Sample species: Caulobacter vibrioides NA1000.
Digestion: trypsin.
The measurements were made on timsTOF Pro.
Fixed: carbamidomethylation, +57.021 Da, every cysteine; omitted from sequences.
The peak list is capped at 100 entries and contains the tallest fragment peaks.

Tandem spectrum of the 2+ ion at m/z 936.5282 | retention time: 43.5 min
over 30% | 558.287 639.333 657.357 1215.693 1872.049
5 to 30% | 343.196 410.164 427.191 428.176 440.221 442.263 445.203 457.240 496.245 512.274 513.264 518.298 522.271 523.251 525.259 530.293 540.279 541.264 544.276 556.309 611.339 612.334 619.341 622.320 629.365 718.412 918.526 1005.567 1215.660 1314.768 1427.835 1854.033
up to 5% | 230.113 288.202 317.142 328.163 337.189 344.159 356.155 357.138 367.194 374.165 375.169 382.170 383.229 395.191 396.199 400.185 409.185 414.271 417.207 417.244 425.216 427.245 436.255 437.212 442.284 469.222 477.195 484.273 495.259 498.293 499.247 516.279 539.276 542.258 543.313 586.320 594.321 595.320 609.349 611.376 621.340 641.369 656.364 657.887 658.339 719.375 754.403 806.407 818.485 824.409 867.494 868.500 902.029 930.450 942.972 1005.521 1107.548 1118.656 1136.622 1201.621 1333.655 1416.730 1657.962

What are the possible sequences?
{"TNTGAIVPLSTVVTTELR": 0.99}

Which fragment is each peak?
230.113 is int TGA, 288.202 is y(2), 317.142 is b(3), 343.196 is int TGAI, 344.159 is int NTGA, 356.155 is b(4)-H2O, 357.138 is b(4)-NH3, 374.165 is b(4), 417.207 is a(5), 417.244 is y(3), 427.191 is b(5)-H2O, 428.176 is b(5)-NH3, 445.203 is b(5), 498.293 is int PLSTV, 518.298 is y(4), 530.293 is a(6), 540.279 is b(6)-H2O, 541.264 is b(6)-NH3, 558.287 is b(6), 619.341 is y(5), 629.365 is a(7), 639.333 is b(7)-H2O, 657.357 is b(7), 657.887 is y(12)++, 718.412 is y(6), 754.403 is b(8), 867.494 is b(9), 918.526 is y(8), 1005.567 is y(9), 1118.656 is y(10), 1136.622 is b(12)-H2O, 1215.693 is y(11), 1314.768 is y(12), 1427.835 is y(13), 1872.049 is p

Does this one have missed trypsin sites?
Zero missed sites.